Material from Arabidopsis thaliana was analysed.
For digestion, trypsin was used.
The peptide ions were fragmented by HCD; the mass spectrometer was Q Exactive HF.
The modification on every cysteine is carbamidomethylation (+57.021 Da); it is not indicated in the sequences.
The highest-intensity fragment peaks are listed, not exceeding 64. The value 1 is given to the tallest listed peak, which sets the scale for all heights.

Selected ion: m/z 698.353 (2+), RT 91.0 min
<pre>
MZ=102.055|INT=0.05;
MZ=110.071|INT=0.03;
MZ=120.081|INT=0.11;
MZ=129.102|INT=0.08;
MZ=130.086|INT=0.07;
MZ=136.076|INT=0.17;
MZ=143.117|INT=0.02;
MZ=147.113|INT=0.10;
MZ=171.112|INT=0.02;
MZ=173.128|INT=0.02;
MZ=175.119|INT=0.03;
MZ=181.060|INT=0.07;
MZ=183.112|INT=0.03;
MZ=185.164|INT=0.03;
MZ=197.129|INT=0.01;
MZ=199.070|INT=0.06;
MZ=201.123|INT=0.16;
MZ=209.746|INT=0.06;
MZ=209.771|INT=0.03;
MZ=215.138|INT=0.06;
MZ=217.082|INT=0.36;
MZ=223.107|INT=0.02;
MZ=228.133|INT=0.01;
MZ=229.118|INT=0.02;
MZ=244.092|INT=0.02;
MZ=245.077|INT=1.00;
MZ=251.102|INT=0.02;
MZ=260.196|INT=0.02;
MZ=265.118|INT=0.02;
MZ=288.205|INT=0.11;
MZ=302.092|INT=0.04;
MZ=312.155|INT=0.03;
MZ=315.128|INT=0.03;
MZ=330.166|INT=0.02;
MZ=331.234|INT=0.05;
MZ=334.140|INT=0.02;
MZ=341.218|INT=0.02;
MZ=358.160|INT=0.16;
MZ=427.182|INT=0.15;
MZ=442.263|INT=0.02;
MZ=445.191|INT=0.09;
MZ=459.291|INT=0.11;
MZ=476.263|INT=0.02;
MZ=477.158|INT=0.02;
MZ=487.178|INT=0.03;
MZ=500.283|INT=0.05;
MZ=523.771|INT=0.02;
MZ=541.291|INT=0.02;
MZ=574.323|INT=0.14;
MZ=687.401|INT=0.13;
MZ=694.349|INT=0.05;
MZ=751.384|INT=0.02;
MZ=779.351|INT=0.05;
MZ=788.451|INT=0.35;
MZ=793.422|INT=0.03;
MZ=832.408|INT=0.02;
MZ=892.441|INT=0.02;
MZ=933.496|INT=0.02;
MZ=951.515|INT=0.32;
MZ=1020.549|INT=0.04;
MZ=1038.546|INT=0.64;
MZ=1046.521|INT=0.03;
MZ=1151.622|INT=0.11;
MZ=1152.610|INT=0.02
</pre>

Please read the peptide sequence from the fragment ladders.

Precursor m/z 698.353, charge 2+, neutral mass 1394.691 Da.

y series (read from the C-terminus; start 19.018, water plus a proton):
y1 147.113: +128.095 = K
y2 260.196: +113.083 = L/I
y3 331.234: +71.038 = A
y4 459.291: +128.057 = Q
y5 574.323: +115.032 = D
y6 687.401: +113.078 = L/I
y7 788.451: +101.050 = T
y8 951.515: +163.064 = Y
y9 1038.546: +87.031 = S
y10 1151.622: +113.076 = L/I
The whole peptide (MH+) lies 244.08 above the last y ion, matching maybe D + E, or M(+15.99) + P; order not shown

b series, read from the N-terminus, beginning at a proton (1.007):
b2 245.077: +244.070 = maybe D + E, or M(+15.99) + P; order not shown
b3 358.160: +113.083 = L/I
b4 445.191: +87.031 = S

These steps get as far as <gap 244.070>LSYTLDQALK, leaving the gaps open. L = Leu or Ile.

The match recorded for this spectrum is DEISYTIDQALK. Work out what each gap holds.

244.070 Da is DE, whose residues add up to 244.070.
Its calculated mass is 1394.693 Da, and the precursor gives 1394.691.

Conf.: 99%
Ions assigned: 102.055 = immonium E, 129.102 = y1-H2O, 130.086 = y1-NH3, 136.076 = immonium Y, 147.113 = y1, 173.128 = int(IS-CO), 183.112 = int(IS-H2O), 197.129 = int(TI-H2O), 201.123 = int(IS), 215.138 = int(TI), 217.082 = a2, 223.107 = int(SY-CO), 229.118 = int(ID), 244.092 = int(DQ), 245.077 = b2, 251.102 = int(SY), 260.196 = y2, 265.118 = int(YT), 315.128 = int(DQA), 330.166 = a3, 331.234 = y3, 358.160 = b3, 427.182 = b4-H2O, 442.263 = y4-NH3, 445.191 = b4, 459.291 = y4, 476.263 = y8++, 574.323 = y5, 687.401 = y6, 788.451 = y7, 933.496 = y8-H2O, 951.515 = y8, 1038.546 = y9, 1151.622 = y10